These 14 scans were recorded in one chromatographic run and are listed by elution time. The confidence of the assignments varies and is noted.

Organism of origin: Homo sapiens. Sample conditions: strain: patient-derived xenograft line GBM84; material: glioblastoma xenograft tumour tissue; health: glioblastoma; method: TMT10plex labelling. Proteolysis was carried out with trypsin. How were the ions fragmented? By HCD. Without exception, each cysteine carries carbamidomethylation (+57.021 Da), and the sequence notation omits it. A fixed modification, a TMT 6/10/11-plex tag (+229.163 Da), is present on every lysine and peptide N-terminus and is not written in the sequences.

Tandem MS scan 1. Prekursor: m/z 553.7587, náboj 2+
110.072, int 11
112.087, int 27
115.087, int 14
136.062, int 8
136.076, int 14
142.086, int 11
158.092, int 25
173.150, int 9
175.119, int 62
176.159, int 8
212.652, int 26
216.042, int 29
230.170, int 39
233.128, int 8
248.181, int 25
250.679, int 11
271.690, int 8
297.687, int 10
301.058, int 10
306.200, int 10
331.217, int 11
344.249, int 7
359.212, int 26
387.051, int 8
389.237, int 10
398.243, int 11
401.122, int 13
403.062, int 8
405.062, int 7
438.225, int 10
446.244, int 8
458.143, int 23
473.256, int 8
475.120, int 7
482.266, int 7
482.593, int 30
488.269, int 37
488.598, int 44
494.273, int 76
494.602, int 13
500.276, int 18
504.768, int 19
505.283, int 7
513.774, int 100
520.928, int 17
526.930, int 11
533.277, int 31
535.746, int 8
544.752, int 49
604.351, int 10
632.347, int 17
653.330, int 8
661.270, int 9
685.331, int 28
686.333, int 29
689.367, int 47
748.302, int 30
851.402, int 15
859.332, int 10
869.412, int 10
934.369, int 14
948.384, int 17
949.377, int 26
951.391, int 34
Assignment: ESSVGY[+79.9663]R
Posterior probability: 0.99
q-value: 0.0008 | Taxon: Homo sapiens | Residues the ladder does not order: none
Identified fragments: y1 = 175.119 | y5 = 661.270 | y6 = 748.302 | b1 = 359.212 | b2 = 446.244 | b3 = 533.277 | b4 = 632.347 | b5 = 689.367 | y1-NH3 = 158.092 | y2-NH3 = 401.122 | y3-NH3 = 458.143 | a1 = 331.217 | a3 = 505.283 | a4 = 604.351 | precursor-H3PO4++ = 504.768 | precursor-H2O++ = 544.752 | imm. R-NH3 = 112.087 | imm. Y = 136.076 | imm. Y(ph) = 216.042 | whole tag = 230.170

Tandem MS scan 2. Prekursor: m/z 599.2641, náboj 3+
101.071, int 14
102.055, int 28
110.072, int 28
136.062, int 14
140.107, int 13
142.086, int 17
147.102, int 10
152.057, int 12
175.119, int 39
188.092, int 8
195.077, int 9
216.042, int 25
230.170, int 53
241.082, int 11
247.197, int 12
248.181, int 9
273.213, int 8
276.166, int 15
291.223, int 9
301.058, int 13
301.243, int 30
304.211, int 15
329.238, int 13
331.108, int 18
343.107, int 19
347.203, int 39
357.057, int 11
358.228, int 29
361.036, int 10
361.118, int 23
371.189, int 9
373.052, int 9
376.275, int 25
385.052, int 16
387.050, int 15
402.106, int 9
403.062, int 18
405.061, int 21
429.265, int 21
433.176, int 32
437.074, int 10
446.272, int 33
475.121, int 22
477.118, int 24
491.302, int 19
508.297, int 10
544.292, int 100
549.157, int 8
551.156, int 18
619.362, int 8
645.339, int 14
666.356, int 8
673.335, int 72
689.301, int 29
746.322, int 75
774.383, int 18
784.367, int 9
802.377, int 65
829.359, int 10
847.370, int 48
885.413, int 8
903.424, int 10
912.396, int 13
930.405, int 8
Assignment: QADEEM[+15.9949]TGY[+79.9663]VATR
Posterior probability: 0.99
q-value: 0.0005 | Taxon: Homo sapiens | Residues the ladder does not order: none
Identified fragments: y1 = 175.119 | y2 = 276.166 | y3 = 347.203 | y4 = 446.272 | y5 = 689.301 | y6 = 746.322 | y7 = 847.370 | b1 = 358.228 | b2 = 429.265 | b3 = 544.292 | b4 = 673.335 | b5 = 802.377 | y7-H2O = 829.359 | y8-CH4SO = 930.405 | b5-H2O = 784.367 | b6-CH4SO = 885.413 | a4 = 645.339 | a5 = 774.383 | internal GY[+79.9663] = 301.058 | internal Y[+79.9663]V = 343.107 | internal TGY[+79.9663] = 402.106 | imm. Q = 101.071 | imm. E = 102.055 | imm. Y(ph) = 216.042 | whole tag = 230.170

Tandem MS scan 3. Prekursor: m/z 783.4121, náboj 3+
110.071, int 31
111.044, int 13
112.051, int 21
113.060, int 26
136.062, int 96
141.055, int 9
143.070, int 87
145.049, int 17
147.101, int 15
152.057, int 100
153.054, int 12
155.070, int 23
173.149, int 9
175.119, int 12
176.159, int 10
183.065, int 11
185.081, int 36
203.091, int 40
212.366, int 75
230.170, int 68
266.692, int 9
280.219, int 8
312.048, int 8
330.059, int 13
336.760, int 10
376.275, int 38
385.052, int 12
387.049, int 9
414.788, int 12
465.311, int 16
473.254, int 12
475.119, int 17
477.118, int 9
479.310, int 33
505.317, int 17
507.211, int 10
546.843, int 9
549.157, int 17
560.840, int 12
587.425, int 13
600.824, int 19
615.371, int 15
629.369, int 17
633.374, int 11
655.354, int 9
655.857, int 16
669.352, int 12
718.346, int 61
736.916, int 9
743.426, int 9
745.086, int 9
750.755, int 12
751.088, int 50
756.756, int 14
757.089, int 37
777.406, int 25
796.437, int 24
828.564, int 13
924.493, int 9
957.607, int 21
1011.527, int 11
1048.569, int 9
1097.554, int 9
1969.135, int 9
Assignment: KLQEY[+79.9663]HSQYQEK
Posterior probability: 0.99
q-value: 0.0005 | Taxon: Homo sapiens | Residues the ladder does not order: L2-Q3
Identified fragments: y1 = 376.275 | y2 = 505.317 | y3 = 633.374 | y4 = 796.437 | y5 = 924.493 | y6 = 1011.527 | b1 = 587.425 | b3 = 828.564 | b3++ = 414.788 | b4 = 957.607 | b4++ = 479.310 | b5++ = 600.824 | b6++ = 669.352 | precursor-H3PO4+++ = 750.755 | precursor-H2O+++ = 777.406 | imm. H = 110.071 | whole tag = 230.170

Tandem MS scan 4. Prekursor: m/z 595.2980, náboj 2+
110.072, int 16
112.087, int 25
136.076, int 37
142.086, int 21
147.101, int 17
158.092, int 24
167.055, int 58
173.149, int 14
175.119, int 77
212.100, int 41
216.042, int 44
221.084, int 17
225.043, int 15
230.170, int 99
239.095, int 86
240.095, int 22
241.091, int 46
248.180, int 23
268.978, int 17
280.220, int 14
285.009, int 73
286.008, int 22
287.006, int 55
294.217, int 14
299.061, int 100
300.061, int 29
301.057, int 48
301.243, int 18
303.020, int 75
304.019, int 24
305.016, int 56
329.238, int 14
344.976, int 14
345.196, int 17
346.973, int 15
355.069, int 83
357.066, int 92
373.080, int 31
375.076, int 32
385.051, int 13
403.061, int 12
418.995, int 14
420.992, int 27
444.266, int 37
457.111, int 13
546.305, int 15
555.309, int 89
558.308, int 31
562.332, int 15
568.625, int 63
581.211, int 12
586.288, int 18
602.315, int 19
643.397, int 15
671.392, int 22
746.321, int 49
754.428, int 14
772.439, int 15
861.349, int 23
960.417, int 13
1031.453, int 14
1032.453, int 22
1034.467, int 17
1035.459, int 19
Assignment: VDNLTY[+79.9663]R
Posterior probability: 0.99
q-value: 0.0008 | Residues the ladder does not order: none
Identified fragments: y1 = 175.119 | y5 = 746.321 | y6 = 861.349 | b1 = 329.238 | b2 = 444.266 | b3 = 558.308 | b4 = 671.392 | b5 = 772.439 | y1-NH3 = 158.092 | b5-H2O = 754.428 | a1 = 301.243 | a4 = 643.397 | precursor-H3PO4++ = 546.305 | precursor-H2O++ = 586.288 | imm. R-NH3 = 112.087 | imm. Y = 136.076 | imm. Y(ph) = 216.042 | whole tag = 230.170

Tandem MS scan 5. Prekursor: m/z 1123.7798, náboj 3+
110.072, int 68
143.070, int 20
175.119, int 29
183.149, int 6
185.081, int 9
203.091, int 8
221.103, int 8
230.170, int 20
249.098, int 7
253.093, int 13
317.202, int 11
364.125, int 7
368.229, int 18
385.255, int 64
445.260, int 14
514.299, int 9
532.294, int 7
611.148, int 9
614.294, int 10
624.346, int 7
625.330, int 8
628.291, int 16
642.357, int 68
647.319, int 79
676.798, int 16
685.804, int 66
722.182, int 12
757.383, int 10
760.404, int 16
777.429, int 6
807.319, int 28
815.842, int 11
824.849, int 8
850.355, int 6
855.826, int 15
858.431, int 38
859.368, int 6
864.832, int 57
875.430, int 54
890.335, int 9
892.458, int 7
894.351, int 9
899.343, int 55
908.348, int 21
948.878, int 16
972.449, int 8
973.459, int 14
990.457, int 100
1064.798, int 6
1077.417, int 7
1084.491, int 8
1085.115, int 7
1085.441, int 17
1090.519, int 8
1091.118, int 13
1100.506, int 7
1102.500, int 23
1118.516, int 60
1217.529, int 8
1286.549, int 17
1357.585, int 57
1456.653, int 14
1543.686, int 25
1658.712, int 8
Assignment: SQSDLDDQHDY[+79.9663]DSVAS[+79.9663]DEDTDQEPLR
Posterior probability: 0.99
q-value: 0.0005 | Taxon: Homo sapiens | Residues the ladder does not order: V14-S16, P24-L25
Identified fragments: y1 = 175.119 | y3 = 385.255 | y4 = 514.299 | y5 = 642.357 | y6 = 757.383 | y7 = 858.431 | y8 = 973.459 | y9 = 1102.500 | y10 = 1217.529 | b1 = 317.202 | b2 = 445.260 | b3 = 532.294 | b4 = 647.319 | b5 = 760.404 | b6 = 875.430 | b7 = 990.457 | b8 = 1118.516 | b9++ = 628.291 | b10++ = 685.804 | b11++ = 807.319 | b12++ = 864.832 | b13++ = 908.348 | y3-NH3 = 368.229 | y5-H2O = 624.346 | y5-NH3 = 625.330 | y9-H2O = 1084.491 | y11-H3PO4 = 1286.549 | y12-H3PO4 = 1357.585 | y13-H3PO4 = 1456.653 | y14-H3PO4 = 1543.686 | y15-H3PO4 = 1658.712 | y18-H3PO4++ = 1077.417 | b7-H2O = 972.449 | b8-H2O = 1100.506 | b10-H2O++ = 676.798 | b12-H2O++ = 855.826 | b13-H2O++ = 899.343 | b14-H2O++ = 948.878 | a8 = 1090.519 | precursor-H3PO4+++ = 1091.118 | internal HD = 253.093 | internal HDY[+79.9663]D = 611.148 | imm. H = 110.072 | whole tag = 230.170

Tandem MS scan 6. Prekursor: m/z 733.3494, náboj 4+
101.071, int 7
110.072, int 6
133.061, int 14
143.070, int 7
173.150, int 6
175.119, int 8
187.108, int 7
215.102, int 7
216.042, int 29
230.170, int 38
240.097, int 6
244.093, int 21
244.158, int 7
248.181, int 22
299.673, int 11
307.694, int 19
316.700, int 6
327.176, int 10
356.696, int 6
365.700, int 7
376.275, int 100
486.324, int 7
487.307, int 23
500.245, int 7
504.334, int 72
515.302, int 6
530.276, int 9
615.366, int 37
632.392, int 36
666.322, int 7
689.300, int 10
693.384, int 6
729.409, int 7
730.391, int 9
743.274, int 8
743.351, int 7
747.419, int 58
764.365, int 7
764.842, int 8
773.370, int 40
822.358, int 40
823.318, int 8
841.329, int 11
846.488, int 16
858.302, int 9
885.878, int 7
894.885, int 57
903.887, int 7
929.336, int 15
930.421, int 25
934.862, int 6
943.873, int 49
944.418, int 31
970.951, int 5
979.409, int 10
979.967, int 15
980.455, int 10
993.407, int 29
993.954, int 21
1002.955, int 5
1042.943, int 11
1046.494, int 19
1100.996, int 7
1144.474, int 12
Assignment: SS[+79.9663]GSGSSVADERVDY[+79.9663]VVVDQQK
Posterior probability: 0.30
Other contenders: S[+79.9663]SGSGSSVADERVDY[+79.9663]VVVDQQK, 0.25; SSGS[+79.9663]GSSVADERVDY[+79.9663]VVVDQQK, 0.25; SSGSGS[+79.9663]SVADERVDY[+79.9663]VVVDQQK, 0.15
Taxon: Homo sapiens
Identified fragments for the first candidate: y1 = 376.275 | y2 = 504.334 | y3 = 632.392 | y3++ = 316.700 | y4 = 747.419 | y5 = 846.488 | b10 = 1144.474 | b13++ = 764.842 | b14++ = 822.358 | b15++ = 943.873 | b16++ = 993.407 | b17++ = 1042.943 | y2-H2O = 486.324 | y2-NH3 = 487.307 | y2-NH3++ = 244.158 | y3-NH3 = 615.366 | y4-H2O = 729.409 | y4-NH3 = 730.391 | y4-NH3++ = 365.700 | b4-H3PO4 = 530.276 | b7-H2O = 841.329 | b10-H3PO4 = 1046.494 | b12-H3PO4++ = 666.322 | b14-H3PO4++ = 773.370 | b15-H3PO4++ = 894.885 | b15-H2O++ = 934.862 | b16-H3PO4++ = 944.418 | b17-H3PO4++ = 993.954 | b19-H3PO4++ = 1100.996 | internal SV = 187.108 | internal VD = 215.102 | internal DQ = 244.093 | internal DERV = 500.245 | imm. Q = 101.071 | imm. Y(ph) = 216.042 | whole tag = 230.170

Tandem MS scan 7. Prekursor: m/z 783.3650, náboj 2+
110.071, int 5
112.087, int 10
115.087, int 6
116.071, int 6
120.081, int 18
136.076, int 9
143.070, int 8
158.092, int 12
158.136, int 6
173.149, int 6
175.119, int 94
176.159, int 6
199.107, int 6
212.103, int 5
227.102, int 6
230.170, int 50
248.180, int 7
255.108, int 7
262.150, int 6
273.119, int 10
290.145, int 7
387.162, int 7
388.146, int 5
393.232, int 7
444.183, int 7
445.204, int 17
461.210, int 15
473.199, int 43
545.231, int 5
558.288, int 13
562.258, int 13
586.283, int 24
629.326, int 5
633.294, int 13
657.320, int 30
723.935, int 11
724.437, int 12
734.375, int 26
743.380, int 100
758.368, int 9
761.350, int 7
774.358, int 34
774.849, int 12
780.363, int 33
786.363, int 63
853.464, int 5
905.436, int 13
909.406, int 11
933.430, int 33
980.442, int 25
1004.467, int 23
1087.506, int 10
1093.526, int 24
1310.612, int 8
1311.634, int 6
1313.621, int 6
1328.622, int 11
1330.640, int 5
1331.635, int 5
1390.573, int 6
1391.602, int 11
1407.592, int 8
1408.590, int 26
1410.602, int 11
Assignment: Y[+79.9663]LAEFATGNDR
Posterior probability: 0.99
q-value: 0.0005 | Taxon: Homo sapiens | Residues the ladder does not order: G8-N9
Identified fragments: y1 = 175.119 | y2 = 290.145 | y4 = 461.210 | y5 = 562.258 | y6 = 633.294 | y7 = 780.363 | y8 = 909.406 | y9 = 980.442 | y10 = 1093.526 | b1 = 473.199 | b2 = 586.283 | b3 = 657.320 | b4 = 786.363 | b5 = 933.430 | b6 = 1004.467 | b10 = 1391.602 | y1-NH3 = 158.092 | y2-NH3 = 273.119 | y3-NH3 = 387.162 | y4-NH3 = 444.183 | y5-NH3 = 545.231 | b7-H2O = 1087.506 | a1 = 445.204 | a2 = 558.288 | a3 = 629.326 | a4 = 758.368 | a5 = 905.436 | precursor-H3PO4++ = 734.375 | precursor-H2O++ = 774.358 | precursor-NH3++ = 774.849 | internal TGND = 388.146 | imm. R-NH3 = 112.087 | imm. F = 120.081 | imm. Y = 136.076 | whole tag = 230.170

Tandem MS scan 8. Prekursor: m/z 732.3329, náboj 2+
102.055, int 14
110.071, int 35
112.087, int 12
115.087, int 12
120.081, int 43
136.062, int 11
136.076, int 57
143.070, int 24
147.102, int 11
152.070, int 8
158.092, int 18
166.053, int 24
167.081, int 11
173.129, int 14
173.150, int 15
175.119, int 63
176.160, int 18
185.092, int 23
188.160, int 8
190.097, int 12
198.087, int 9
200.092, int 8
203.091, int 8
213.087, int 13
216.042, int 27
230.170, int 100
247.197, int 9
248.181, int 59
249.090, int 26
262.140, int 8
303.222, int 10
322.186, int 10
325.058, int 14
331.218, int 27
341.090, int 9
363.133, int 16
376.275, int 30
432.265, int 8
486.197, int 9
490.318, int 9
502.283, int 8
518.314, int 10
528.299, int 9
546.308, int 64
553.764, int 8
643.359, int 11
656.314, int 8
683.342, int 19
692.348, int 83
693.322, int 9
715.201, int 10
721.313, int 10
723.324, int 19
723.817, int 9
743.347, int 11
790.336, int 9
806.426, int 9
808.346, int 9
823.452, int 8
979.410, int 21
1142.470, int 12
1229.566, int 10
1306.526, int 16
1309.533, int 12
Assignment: TY[+79.9663]FSGNYFR
Posterior probability: 0.99
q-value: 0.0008 | Taxon: Homo sapiens | Residues the ladder does not order: Y2-F3, G5-N6
Identified fragments: y1 = 175.119 | y2 = 322.186 | y5 = 656.314 | y6 = 743.347 | b1 = 331.218 | b3 = 721.313 | b4 = 808.346 | b6 = 979.410 | b7 = 1142.470 | y1-NH3 = 158.092 | b4-H2O = 790.336 | a1 = 303.222 | a3 = 693.322 | precursor-H3PO4++ = 683.342 | precursor-H2O++ = 723.324 | precursor-NH3++ = 723.817 | imm. R-NH3 = 112.087 | imm. F = 120.081 | imm. Y = 136.076 | imm. Y(ph) = 216.042 | whole tag = 230.170

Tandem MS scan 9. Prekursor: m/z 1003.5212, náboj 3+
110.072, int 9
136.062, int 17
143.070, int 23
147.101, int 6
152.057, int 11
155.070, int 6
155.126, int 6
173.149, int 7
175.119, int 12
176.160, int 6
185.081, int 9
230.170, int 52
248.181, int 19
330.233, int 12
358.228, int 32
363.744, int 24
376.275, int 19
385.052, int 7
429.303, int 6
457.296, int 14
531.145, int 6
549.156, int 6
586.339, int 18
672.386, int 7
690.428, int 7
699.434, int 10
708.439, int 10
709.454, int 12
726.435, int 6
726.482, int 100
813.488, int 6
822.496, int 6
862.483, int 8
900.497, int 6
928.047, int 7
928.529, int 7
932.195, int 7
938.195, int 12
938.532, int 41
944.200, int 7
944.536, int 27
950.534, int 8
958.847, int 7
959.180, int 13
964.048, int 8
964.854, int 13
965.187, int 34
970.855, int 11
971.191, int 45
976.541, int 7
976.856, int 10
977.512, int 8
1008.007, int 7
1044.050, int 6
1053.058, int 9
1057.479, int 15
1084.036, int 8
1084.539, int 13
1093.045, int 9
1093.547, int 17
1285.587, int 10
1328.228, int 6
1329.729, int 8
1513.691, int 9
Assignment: QVEY[+79.9663]LDLDLDSGKST[+79.9663]PPRK
Posterior probability: 0.85
Other contenders: QVEY[+79.9663]LDLDLDSGKS[+79.9663]TPPRK, 0.05; QVEY[+79.9663]LDLDLDS[+79.9663]GKSTPPRK, 0.05
Taxon: Homo sapiens | Residues the ladder does not order: Y4-D6, L7-D8, L9-D10, S11-K13, S14-T15, P16-R18
Identified fragments for the first candidate: y1 = 376.275 | y4 = 726.482 | y4++ = 363.744 | y11++ = 862.483 | y13++ = 976.541 | b1 = 358.228 | b2 = 457.296 | b3 = 586.339 | b6 = 1057.479 | b8 = 1285.587 | b10 = 1513.691 | b13++ = 1008.007 | y4-NH3 = 709.454 | y9-H3PO4++ = 699.434 | y11-H3PO4++ = 813.488 | b15-H3PO4++ = 1093.045 | a1 = 330.233 | a2 = 429.303 | precursor-H3PO4+++ = 970.855 | whole tag = 230.170 | b15-H3PO4++ isotope = 1093.547

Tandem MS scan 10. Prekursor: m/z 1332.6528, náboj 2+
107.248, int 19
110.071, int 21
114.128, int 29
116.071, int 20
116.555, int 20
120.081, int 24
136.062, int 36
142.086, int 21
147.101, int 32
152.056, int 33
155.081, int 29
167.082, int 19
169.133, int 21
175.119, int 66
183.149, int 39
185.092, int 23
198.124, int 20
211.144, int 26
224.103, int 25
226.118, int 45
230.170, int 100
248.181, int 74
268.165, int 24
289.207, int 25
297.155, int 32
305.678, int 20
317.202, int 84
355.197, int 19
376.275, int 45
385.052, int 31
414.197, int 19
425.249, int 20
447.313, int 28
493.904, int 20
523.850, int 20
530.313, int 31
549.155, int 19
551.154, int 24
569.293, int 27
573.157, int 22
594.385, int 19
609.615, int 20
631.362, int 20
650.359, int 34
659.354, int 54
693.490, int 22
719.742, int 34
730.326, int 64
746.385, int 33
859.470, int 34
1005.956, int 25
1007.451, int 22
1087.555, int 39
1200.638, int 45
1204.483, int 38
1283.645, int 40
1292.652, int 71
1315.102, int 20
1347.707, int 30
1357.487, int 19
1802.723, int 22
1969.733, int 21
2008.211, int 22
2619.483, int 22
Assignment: SVNESLNNLFITEEDY[+79.9663]QALR
Posterior probability: 0.90
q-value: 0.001 | Taxon: Homo sapiens | Residues the ladder does not order: V2-N3, T12-D15, Y16-L19
Identified fragments: y1 = 175.119 | y5 = 730.326 | y9 = 1204.483 | b1 = 317.202 | b3 = 530.313 | b4 = 659.354 | b5 = 746.385 | b6 = 859.470 | b8 = 1087.555 | b9 = 1200.638 | b10 = 1347.707 | a1 = 289.207 | a4 = 631.362 | precursor-H3PO4++ = 1283.645 | imm. F = 120.081 | whole tag = 230.170

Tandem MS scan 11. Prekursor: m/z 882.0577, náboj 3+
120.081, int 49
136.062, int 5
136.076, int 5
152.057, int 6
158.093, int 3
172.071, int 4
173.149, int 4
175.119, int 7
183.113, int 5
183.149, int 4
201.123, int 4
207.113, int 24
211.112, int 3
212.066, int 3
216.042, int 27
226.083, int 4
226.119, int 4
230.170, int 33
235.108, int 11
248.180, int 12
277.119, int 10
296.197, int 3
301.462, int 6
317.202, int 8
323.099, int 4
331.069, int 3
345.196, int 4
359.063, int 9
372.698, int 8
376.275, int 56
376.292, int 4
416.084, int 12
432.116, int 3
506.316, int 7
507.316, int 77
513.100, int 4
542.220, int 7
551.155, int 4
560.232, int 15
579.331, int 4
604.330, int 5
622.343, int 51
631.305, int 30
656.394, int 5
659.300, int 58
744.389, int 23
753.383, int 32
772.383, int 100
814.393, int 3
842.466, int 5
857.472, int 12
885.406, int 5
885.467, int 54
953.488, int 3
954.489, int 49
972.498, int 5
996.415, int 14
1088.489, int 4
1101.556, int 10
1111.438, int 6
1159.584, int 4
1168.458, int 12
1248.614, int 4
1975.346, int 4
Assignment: SY[+79.9663]VILSFENNGDY[+79.9663]MDMK
Posterior probability: 0.99
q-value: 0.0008 | Taxon: Homo sapiens | Residues the ladder does not order: F7-E8
Identified fragments: y1 = 376.275 | y2 = 507.316 | y3 = 622.343 | y4 = 753.383 | y5 = 996.415 | y6 = 1111.438 | y7 = 1168.458 | b1 = 317.202 | b2 = 560.232 | b3 = 659.300 | b4 = 772.383 | b5 = 885.467 | b6 = 972.498 | b8 = 1248.614 | y3-H2O = 604.330 | b2-H2O = 542.220 | b6-H2O = 954.489 | b7-H2O = 1101.556 | a3 = 631.305 | a4 = 744.389 | a5 = 857.472 | internal NG = 172.071 | internal LS-H2O = 183.113 | internal LS = 201.123 | internal SF-CO = 207.113 | internal SF = 235.108 | internal FE = 277.119 | internal DY[+79.9663]-CO = 331.069 | internal DY[+79.9663] = 359.063 | internal GDY[+79.9663] = 416.084 | imm. F = 120.081 | imm. Y = 136.076 | imm. Y(ph) = 216.042 | whole tag = 230.170

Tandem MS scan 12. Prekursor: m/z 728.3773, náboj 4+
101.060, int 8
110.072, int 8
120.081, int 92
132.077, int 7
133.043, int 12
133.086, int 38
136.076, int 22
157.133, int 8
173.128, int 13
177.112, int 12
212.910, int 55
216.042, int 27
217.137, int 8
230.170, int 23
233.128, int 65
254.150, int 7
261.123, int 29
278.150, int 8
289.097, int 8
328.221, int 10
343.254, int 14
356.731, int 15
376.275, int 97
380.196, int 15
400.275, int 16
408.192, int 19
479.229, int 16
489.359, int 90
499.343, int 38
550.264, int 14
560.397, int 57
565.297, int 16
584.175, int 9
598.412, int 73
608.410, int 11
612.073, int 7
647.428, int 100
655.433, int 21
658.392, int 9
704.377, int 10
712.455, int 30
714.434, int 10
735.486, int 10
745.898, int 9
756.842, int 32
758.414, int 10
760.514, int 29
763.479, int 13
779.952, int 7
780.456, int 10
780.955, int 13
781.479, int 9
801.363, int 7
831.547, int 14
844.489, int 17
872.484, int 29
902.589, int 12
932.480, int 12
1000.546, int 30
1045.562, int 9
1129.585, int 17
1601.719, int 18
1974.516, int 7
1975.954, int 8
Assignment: IGVVGGCQEY[+79.9663]TGAPYFAAISALK
Posterior probability: 0.90
Other contenders: IGVVGGCQEYT[+79.9663]GAPYFAAISALK, 0.05
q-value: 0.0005 | Taxon: Homo sapiens | Residues the ladder does not order: Y10-A13, P14-F16
Identified fragments for the first candidate: y1 = 376.275 | y2 = 489.359 | y3 = 560.397 | y4 = 647.428 | y5 = 760.514 | y6 = 831.547 | y7 = 902.589 | b1 = 343.254 | b2 = 400.275 | b3 = 499.343 | b4 = 598.412 | b5 = 655.433 | b6 = 712.455 | b7 = 872.484 | b8 = 1000.546 | b9 = 1129.585 | b13 = 1601.719 | a7 = 844.489 | internal PY-CO = 233.128 | internal PY = 261.123 | internal CQ = 289.097 | internal PYF = 408.192 | internal APYF = 479.229 | internal PYFAA = 550.264 | imm. F = 120.081 | imm. C(cam) = 133.043 | imm. Y = 136.076 | imm. Y(ph) = 216.042 | whole tag = 230.170

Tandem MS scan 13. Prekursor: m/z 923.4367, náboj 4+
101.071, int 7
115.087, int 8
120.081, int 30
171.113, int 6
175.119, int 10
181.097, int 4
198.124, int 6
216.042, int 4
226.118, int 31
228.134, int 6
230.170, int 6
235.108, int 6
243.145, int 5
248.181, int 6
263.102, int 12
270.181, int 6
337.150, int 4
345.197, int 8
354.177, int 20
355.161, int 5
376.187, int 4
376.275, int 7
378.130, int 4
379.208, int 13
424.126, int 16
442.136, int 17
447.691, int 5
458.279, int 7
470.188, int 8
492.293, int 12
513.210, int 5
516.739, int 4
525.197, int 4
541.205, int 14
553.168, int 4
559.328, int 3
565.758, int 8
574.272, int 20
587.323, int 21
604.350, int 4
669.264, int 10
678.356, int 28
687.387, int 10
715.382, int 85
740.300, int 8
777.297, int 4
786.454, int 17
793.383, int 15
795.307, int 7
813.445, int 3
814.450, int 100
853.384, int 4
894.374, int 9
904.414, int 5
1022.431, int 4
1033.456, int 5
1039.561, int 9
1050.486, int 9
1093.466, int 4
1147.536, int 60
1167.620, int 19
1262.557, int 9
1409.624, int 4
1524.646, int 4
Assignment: DIEQVPQQPTY[+79.9663]VQALFDFDPQEDGELGFR
Posterior probability: 0.90
Other contenders: DIEQVPQQPT[+79.9663]YVQALFDFDPQEDGELGFR, 0.10
Taxon: Homo sapiens | Residues the ladder does not order: P6-Q7, P9-F16, Q21-E22, G24-E25, G27-F28
Identified fragments for the first candidate: y1 = 175.119 | y3 = 379.208 | y4 = 492.293 | y6 = 678.356 | y7 = 793.383 | y9 = 1050.486 | y10 = 1147.536 | y10++ = 574.272 | y11 = 1262.557 | y12 = 1409.624 | y13 = 1524.646 | b1 = 345.197 | b2 = 458.279 | b3 = 587.323 | b4 = 715.382 | b5 = 814.450 | b7 = 1039.561 | b8 = 1167.620 | y8-H2O = 904.414 | y9-NH3 = 1033.456 | y9-H2O++ = 516.739 | y10-NH3++ = 565.758 | a3 = 559.328 | a4 = 687.387 | a5 = 786.454 | internal LG = 171.113 | internal PQ-CO = 198.124 | internal PQ = 226.118 | internal QV = 228.134 | internal FD-CO = 235.108 | internal FD = 263.102 | internal PQE-H2O = 337.150 | internal PQQ = 354.177 | internal PQE = 355.161 | internal LFD = 376.187 | internal DFD = 378.130 | internal PTY[+79.9663]-H2O = 424.126 | internal PTY[+79.9663] = 442.136 | internal DPQE = 470.188 | internal FDFD = 525.197 | internal PTY[+79.9663]V = 541.205 | internal PTY[+79.9663]VQ = 669.264 | internal PTY[+79.9663]VQA = 740.300 | internal PQQPTY[+79.9663] = 795.307 | imm. Q = 101.071 | imm. F = 120.081 | imm. Y(ph) = 216.042 | whole tag = 230.170

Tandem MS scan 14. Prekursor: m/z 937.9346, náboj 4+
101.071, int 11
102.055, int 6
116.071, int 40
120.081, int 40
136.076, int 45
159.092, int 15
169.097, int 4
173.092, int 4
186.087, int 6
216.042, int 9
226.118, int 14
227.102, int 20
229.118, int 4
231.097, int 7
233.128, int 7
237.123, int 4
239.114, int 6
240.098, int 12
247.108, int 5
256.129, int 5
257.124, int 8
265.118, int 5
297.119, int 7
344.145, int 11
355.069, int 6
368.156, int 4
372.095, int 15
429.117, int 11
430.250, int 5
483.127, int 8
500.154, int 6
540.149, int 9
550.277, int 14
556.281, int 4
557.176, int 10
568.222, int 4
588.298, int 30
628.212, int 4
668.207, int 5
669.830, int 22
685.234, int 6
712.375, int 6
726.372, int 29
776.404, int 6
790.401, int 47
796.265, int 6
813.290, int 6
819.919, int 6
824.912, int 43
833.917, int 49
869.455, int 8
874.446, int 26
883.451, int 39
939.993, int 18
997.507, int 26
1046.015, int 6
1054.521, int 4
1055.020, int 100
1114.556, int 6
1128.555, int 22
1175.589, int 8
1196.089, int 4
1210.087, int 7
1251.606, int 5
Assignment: AEERPTFDYLQSVLDDFYTATEGQY[+79.9663]QQQP
Posterior probability: 0.80
Other contenders: AEERPTFDYLQSVLDDFY[+79.9663]TATEGQYQQQP, 0.10
Taxon: Homo sapiens
Identified fragments for the first candidate: y1 = 116.071 | b2 = 430.250 | b8 = 1175.589 | b8++ = 588.298 | b9++ = 669.830 | b10++ = 726.372 | b11++ = 790.401 | b12++ = 833.917 | b13++ = 883.451 | b14++ = 939.993 | b15++ = 997.507 | b16++ = 1055.020 | b17++ = 1128.555 | b18++ = 1210.087 | y2-H2O = 226.118 | y2-NH3 = 227.102 | b12-H2O++ = 824.912 | b13-H2O++ = 874.446 | b16-H2O++ = 1046.015 | b19-H2O++ = 1251.606 | internal TA = 173.092 | internal GQ = 186.087 | internal LD = 229.118 | internal TE = 231.097 | internal YT-CO = 237.123 | internal YT-H2O = 247.108 | internal QQ = 257.124 | internal YT = 265.118 | internal LDD = 344.145 | internal QY[+79.9663] = 372.095 | internal GQY[+79.9663] = 429.117 | internal QY[+79.9663]Q = 500.154 | internal GQY[+79.9663]Q = 557.176 | internal QY[+79.9663]QQ = 628.212 | imm. Q = 101.071 | imm. E = 102.055 | imm. F = 120.081 | imm. Y = 136.076 | imm. Y(ph) = 216.042